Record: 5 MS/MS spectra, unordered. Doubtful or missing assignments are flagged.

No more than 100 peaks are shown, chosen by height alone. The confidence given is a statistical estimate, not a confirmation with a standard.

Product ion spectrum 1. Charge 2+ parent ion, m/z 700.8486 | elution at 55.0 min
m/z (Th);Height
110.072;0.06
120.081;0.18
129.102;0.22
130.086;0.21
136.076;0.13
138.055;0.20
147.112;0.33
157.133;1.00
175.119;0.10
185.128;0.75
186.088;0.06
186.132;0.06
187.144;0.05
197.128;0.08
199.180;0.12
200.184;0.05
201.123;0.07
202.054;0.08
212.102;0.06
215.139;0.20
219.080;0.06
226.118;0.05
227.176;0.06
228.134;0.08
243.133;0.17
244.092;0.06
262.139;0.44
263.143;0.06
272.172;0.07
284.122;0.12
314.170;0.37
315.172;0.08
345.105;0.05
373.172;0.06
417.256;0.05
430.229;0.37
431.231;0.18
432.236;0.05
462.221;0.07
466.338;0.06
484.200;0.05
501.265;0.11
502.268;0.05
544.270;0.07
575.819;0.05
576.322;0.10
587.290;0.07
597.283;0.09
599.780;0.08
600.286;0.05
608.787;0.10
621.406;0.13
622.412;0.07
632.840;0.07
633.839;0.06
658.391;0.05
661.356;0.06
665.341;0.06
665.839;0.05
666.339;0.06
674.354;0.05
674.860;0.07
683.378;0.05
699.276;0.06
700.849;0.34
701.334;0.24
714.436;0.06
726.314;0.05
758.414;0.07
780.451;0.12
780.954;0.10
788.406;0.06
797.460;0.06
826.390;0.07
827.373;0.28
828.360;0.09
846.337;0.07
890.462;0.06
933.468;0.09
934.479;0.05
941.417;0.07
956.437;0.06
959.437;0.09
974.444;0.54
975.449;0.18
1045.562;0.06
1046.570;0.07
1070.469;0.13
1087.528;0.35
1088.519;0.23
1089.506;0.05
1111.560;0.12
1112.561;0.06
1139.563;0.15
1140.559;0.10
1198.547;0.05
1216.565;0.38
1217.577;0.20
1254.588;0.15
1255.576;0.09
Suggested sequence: ALELFTEIAEDK + a sodium ion in place of a proton (+21.982 Da) (site open)
Conf.: high
Measured neutral mass: 1399.683 Da
Ions assigned: {"120.081": "immonium F", "129.102": "y1-H2O", "130.086": "y1-NH3", "147.112": "y1", "157.133": "a2", "185.128": "b2", "186.132": "b2 M+1", "215.139": "int(LE-CO)", "243.133": "int(LE)", "262.139": "y2", "263.143": "y2 M+1", "314.170": "b3", "315.172": "b3 M+1", "373.172": "y3-H2O", "462.221": "y4", "544.270": "y9 2+", "599.780": "y10-H2O 2+", "600.286": "y10-H2O 2+ M+1", "608.787": "y10 2+", "700.849": "precursor 2+", "826.390": "b7", "827.373": "y7", "956.437": "y8-H2O", "974.444": "y8", "975.449": "y8 M+1", "1087.528": "y9", "1111.560": "a10", "1112.561": "a10 M+1", "1139.563": "b10", "1140.559": "b10 M+1", "1198.547": "y10-H2O", "1216.565": "y10", "1217.577": "y10 M+1", "1254.588": "b11"}

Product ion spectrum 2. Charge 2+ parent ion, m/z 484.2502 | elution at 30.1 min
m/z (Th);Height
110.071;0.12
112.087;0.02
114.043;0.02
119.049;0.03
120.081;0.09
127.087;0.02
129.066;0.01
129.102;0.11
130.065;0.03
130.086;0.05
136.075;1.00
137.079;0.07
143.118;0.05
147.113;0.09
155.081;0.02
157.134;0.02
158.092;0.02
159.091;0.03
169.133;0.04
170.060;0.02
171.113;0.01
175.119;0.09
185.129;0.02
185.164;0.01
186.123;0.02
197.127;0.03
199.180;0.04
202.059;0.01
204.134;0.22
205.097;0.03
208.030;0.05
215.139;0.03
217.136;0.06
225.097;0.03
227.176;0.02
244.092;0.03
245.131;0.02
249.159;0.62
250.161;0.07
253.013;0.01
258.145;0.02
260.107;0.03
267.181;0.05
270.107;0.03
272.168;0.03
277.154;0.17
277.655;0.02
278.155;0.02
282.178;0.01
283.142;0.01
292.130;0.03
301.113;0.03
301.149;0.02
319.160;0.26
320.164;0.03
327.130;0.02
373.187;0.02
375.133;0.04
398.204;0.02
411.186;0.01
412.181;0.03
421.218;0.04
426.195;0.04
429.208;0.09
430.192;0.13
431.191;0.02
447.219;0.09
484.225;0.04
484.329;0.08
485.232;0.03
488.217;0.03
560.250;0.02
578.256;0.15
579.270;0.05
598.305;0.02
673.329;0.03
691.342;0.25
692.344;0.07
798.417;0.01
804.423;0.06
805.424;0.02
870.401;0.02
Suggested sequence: YLLMQN[+0.9840]GK
Conf.: very high
Mods: deamidation on N6; Measured neutral mass: 966.486 Da; Order taken from the database: none
Ions assigned: {"129.102": "y1-H2O", "130.086": "y1-NH3", "136.075": "immonium Y", "137.079": "immonium Y M+1", "147.113": "y1", "186.123": "y2-H2O", "199.180": "int(LL-CO)", "204.134": "y2", "217.136": "int(LM-CO)", "227.176": "int(LL)", "244.092": "int(QN[+0.9840])", "245.131": "int(LM)", "249.159": "a2", "250.161": "a2 M+1", "260.107": "int(MQ)", "277.154": "b2", "278.155": "b2 M+1", "301.113": "int(QN[+0.9840]G)", "301.149": "y3-H2O", "319.160": "y3", "320.164": "y3 M+1", "373.187": "int(LMQ)", "375.133": "int(MQN[+0.9840])", "429.208": "y4-H2O", "430.192": "y4-NH3", "431.191": "y4-NH3 M+1", "447.219": "y4", "488.217": "int(LMQN[+0.9840])", "578.256": "y5", "691.342": "y6", "692.344": "y6 M+1", "804.423": "y7", "805.424": "y7 M+1"}

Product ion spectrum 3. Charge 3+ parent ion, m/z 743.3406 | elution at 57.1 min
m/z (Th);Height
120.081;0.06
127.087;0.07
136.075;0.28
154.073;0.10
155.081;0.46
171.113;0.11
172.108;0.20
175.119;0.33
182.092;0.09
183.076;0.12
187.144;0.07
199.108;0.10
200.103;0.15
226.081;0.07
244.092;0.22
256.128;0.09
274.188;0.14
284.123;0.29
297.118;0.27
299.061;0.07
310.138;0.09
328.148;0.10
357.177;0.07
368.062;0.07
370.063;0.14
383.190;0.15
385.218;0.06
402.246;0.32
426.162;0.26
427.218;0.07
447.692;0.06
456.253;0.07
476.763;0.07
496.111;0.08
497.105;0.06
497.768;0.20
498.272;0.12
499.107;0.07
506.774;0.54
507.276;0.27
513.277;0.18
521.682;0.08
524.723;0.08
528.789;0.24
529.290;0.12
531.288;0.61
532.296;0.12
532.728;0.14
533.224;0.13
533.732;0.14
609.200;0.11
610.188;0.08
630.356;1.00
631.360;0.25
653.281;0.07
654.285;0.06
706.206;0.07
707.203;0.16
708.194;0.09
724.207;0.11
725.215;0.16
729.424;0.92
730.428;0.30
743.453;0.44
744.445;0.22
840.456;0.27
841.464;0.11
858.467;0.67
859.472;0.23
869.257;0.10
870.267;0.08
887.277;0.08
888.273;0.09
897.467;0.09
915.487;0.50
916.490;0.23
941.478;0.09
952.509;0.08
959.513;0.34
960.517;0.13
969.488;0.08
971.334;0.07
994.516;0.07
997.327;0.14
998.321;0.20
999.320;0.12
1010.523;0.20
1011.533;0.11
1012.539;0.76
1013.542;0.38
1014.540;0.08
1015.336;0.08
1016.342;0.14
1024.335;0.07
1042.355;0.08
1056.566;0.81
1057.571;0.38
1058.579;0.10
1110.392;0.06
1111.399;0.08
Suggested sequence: QANELDYATLPTEVVEQVR plus an iron(III) ion in place of three protons (+52.911 Da), site not determined
Conf.: high
Measured neutral mass: 2227.000 Da
Ions assigned: {"136.075": "immonium Y", "171.113": "int(PT-CO)", "172.108": "a2", "175.119": "y1", "182.092": "b2-H2O", "183.076": "b2-NH3", "199.108": "int(PT)", "200.103": "b2", "274.188": "y2", "297.118": "b3-NH3", "310.138": "int(PTE-H2O)", "328.148": "int(PTE)", "357.177": "int(VEQ)", "385.218": "y3-NH3", "402.246": "y3", "427.218": "int(PTEV)", "513.277": "y4-H2O", "528.789": "y9 2+", "529.290": "y9 2+ M+1", "531.288": "y4", "532.296": "y4 M+1", "630.356": "y5", "631.360": "y5 M+1", "706.206": "b6-H2O", "724.207": "b6", "729.424": "y6", "730.428": "y6 M+1", "840.456": "y7-H2O", "841.464": "y7-H2O M+1", "858.467": "y7", "859.472": "y7 M+1", "869.257": "b7-H2O", "870.267": "b7-H2O M+1", "887.277": "b7", "888.273": "b7 M+1", "959.513": "y8", "960.517": "y8 M+1", "1056.566": "y9", "1057.571": "y9 M+1", "1058.579": "y9 M+2"}

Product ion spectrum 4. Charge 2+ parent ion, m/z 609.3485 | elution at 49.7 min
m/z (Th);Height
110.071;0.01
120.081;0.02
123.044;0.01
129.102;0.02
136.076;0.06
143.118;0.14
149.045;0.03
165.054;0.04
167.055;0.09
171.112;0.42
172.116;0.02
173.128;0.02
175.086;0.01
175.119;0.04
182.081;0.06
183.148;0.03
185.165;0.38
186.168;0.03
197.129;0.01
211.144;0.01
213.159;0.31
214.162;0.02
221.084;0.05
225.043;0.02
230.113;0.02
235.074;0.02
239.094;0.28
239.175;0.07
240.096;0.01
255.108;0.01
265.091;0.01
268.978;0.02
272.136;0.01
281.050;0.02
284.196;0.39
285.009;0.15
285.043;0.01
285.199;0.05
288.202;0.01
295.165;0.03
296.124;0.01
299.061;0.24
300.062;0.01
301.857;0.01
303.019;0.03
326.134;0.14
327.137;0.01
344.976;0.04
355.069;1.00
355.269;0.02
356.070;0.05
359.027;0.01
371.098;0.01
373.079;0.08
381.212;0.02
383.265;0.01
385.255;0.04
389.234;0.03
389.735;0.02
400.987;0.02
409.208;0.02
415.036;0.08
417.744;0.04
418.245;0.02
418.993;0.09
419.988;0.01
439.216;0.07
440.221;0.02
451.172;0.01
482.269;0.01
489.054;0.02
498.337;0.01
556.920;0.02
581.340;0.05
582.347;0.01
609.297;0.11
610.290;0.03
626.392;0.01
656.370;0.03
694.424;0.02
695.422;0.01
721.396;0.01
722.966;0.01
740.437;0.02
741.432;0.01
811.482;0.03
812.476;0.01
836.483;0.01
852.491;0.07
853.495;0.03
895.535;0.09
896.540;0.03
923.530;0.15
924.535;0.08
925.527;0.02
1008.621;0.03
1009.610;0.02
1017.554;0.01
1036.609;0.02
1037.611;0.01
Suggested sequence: DRPIVLTGALY
Conf.: moderate
Measured neutral mass: 1216.682 Da
Ions assigned: {"136.076": "immonium Y", "182.081": "y1", "255.108": "b2-NH3", "272.136": "b2", "295.165": "y2", "389.234": "b7-H2O 2+", "389.735": "b7-H2O 2+ M+1", "417.744": "b8-H2O 2+", "418.245": "b8-H2O 2+ M+1", "482.269": "b4", "581.340": "b5", "582.347": "b5 M+1", "694.424": "b6", "695.422": "b6 M+1", "852.491": "b8", "853.495": "b8 M+1", "895.535": "a9", "896.540": "a9 M+1", "923.530": "b9", "924.535": "b9 M+1", "1008.621": "a10", "1036.609": "b10", "1037.611": "b10 M+1"}

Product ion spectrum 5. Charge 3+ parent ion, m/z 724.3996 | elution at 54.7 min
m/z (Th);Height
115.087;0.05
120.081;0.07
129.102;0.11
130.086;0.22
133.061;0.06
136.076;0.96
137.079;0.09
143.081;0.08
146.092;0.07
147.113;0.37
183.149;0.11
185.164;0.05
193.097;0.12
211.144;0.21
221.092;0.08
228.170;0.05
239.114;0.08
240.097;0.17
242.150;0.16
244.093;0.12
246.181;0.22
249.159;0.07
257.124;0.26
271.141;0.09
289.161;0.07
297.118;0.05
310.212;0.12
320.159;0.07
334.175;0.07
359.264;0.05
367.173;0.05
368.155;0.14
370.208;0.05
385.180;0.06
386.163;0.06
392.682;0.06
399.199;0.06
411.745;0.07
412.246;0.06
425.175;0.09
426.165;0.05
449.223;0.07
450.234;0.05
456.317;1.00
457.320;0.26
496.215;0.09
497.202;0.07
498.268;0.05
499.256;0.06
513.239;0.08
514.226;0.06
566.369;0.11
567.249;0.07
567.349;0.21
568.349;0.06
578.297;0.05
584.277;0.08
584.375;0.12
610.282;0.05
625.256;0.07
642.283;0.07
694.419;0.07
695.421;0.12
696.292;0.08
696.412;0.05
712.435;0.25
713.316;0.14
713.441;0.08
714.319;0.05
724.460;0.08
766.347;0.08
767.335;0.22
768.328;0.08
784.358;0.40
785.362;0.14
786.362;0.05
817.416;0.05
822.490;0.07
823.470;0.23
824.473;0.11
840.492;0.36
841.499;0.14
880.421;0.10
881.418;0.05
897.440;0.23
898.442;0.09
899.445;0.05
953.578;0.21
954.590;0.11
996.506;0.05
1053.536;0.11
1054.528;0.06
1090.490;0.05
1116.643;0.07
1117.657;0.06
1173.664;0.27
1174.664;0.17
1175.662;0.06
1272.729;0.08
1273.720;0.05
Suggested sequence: AAQQNAEAIVGYLQQQPLVK via the M+2 peak
Conf.: very high
Mods: none; Measured neutral mass: 2170.177 Da (M+2 peak); Order taken from the database: none
Ions assigned: {"115.087": "a2", "129.102": "y1-H2O", "130.086": "y1-NH3", "136.076": "immonium Y", "137.079": "immonium Y M+1", "143.081": "b2", "147.113": "y1", "183.149": "int(PL-CO)", "193.097": "int(GY-CO)", "211.144": "int(PL)", "221.092": "int(GY)", "228.170": "y2-H2O", "242.150": "int(LQ)", "246.181": "y2", "257.124": "int(QQ)", "271.141": "b3", "310.212": "int(PLV)", "320.159": "int(VGY)", "334.175": "int(GYL)", "359.264": "y3", "370.208": "int(LQQ)", "385.180": "int(QQQ)", "399.199": "b4", "456.317": "y4", "457.320": "y4 M+1", "496.215": "b5-NH3", "498.268": "int(LQQQ)", "513.239": "b5", "567.249": "b6-NH3", "567.349": "y5-NH3", "568.349": "y5-NH3 M+1", "584.277": "b6", "584.375": "y5", "696.292": "b7-NH3", "712.435": "y6", "713.316": "b7", "713.441": "y6 M+1", "714.319": "b7 M+1", "766.347": "b8-H2O", "767.335": "b8-NH3", "784.358": "b8", "785.362": "b8 M+1", "786.362": "b8 M+2", "823.470": "y7-NH3", "824.473": "y7-NH3 M+1", "840.492": "y7", "841.499": "y7 M+1", "880.421": "b9-NH3", "881.418": "b9-NH3 M+1", "897.440": "b9", "898.442": "b9 M+1", "899.445": "b9 M+2", "953.578": "y8", "954.590": "y8 M+1", "996.506": "b10", "1053.536": "b11", "1116.643": "y9", "1173.664": "y10", "1174.664": "y10 M+1", "1175.662": "y10 M+2", "1272.729": "y11"}

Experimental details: Cleaved with trypsin. Acquisition details: instrument Q Exactive, fragmentation HCD.